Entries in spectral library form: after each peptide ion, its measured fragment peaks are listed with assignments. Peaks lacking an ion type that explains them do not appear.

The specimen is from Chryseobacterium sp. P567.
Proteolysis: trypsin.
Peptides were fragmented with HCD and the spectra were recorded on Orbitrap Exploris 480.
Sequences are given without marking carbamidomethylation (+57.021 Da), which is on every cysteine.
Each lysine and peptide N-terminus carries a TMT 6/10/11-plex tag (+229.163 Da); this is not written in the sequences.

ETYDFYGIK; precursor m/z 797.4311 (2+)
136.076 50 imm Y
230.170 722 cleaved tag
331.217 193 a1+
359.213 417 b1+
376.275 570 y1+
432.265 81 a2+
460.260 221 b2+
489.359 133 y2+
546.381 423 y3+
595.328 69 a3+
623.323 117 b3+
709.444 285 y4+
738.349 999 b4+
788.426 170 precursor-H2O++
856.511 539 y5+
857.421 64 a5+
885.417 346 b5+
971.538 181 y6+
1020.486 102 a6+
1048.480 254 b6+
1105.502 364 b7+
1134.601 144 y7+
1190.591 84 a8+
1218.586 195 b8+
1235.646 209 y8+
Match confidence: 99%